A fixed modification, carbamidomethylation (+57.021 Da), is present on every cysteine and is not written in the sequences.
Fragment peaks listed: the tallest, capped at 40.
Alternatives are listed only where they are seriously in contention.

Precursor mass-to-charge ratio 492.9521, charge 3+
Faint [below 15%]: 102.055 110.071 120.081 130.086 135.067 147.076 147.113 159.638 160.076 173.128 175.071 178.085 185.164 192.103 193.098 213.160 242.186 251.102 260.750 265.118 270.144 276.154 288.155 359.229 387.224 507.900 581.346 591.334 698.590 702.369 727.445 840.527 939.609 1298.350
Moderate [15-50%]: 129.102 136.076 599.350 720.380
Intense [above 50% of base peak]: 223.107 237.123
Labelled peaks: 147.11: y1 | 599.35: y5 | 727.45: y6 | 840.53: y7 | 251.10: b2 | 129.10: y1-H2O | 130.09: y1-NH3 | 242.19: y2-H2O | 223.11: a2 | 147.08: internal SS-CO | 175.07: internal SS | 185.16: internal IV-CO | 213.16: internal IV | 270.14: internal SSI-H2O | 288.16: internal SSI | 387.22: internal SSIV | 136.08: Y immonium
Putative IDs:
  SYSSIVLKPQNIK: secure
From protein: Extracellular matrix protein 2 (ECM2, O94769) | Species: Homo sapiens

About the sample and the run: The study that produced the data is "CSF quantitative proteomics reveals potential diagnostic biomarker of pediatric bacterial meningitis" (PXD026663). The biological source of the sample is Homo sapiens. Recorded for this sample: material: cerebrospinal fluid. Peptides were generated by digestion with trypsin. Tandem mass spectra were obtained on Q Exactive. These are deconvoluted peaks, so an ion of higher charge, the precursor included, can appear at its 1+ m/z.